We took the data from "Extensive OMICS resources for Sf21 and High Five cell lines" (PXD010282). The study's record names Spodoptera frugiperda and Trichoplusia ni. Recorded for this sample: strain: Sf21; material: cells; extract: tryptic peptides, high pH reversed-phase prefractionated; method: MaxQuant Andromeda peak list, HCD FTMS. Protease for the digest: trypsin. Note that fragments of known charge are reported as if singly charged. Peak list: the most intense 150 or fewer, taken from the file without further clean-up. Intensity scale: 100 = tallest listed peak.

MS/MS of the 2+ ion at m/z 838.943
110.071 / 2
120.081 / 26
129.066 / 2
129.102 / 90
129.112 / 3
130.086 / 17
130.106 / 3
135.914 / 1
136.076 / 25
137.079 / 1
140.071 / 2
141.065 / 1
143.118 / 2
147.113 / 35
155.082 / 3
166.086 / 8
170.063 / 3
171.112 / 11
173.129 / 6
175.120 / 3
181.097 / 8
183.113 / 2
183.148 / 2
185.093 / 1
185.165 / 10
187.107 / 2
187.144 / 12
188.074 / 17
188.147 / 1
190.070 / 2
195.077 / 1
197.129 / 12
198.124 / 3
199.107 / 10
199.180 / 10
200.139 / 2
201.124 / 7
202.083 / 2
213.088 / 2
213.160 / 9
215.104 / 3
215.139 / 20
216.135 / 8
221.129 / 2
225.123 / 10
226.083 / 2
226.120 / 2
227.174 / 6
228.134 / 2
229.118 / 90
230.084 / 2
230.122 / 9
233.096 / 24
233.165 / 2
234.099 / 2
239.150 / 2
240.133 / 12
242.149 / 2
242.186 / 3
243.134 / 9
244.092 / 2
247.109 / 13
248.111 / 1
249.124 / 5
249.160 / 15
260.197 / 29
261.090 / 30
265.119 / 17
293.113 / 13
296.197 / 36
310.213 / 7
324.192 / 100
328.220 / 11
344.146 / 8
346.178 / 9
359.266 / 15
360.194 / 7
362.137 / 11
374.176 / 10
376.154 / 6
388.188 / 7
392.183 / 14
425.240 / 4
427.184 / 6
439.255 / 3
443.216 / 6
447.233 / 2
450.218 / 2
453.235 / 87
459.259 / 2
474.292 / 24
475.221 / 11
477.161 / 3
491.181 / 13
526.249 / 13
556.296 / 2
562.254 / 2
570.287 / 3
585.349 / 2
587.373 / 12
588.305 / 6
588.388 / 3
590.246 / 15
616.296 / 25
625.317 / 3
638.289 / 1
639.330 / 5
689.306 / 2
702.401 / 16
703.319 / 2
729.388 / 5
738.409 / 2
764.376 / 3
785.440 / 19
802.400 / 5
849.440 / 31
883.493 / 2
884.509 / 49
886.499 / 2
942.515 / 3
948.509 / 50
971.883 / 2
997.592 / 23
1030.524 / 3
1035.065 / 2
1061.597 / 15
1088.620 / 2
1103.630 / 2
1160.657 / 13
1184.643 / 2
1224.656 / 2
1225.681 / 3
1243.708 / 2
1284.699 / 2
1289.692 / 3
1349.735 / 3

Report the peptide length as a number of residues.
14 residues long.

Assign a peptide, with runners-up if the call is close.
[-17.0265]-QLVEYIVM[+15.9949]DIDVLK (prob. 99%)

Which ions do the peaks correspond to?
129.102 → y1-H2O
130.086 → y1-NH3
130.106 → y1-H2O M+1
136.076 → imm Y
137.079 → imm Y M+1
147.113 → y1
197.129 → a2
225.123 → b2
242.186 → y2-H2O
260.197 → y2
296.197 → a3
324.192 → b3
344.146 → int DID
359.266 → y3
360.194 → int IVM[+15.9949]
362.137 → int VM[+15.9949]D
376.154 → int M[+15.9949]DI
392.183 → int VEY
425.240 → a4
443.216 → int DIDV
453.235 → b4
474.292 → y4
475.221 → int IVM[+15.9949]D
491.181 → int M[+15.9949]DID
587.373 → y5
588.305 → a5
616.296 → b5
702.401 → y6
729.388 → b6
785.440 → y7-CH4SO
849.440 → y7
884.509 → y8-CH4SO
948.509 → y8
997.592 → y9-CH4SO
1061.597 → y9
1160.657 → y10-CH4SO
1224.656 → y10
1289.692 → y11-CH4SO

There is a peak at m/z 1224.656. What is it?
The ion at m/z 1224.656 is y10, corresponding to the last 10 residues (YIVMDIDVLK), charge 1+.

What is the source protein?
60S ribosomal export protein NMD3 (LOC118268211, A0A9R0EBX0, Spodoptera frugiperda), residues 313 to 326; number of other genes with the same peptide: 1.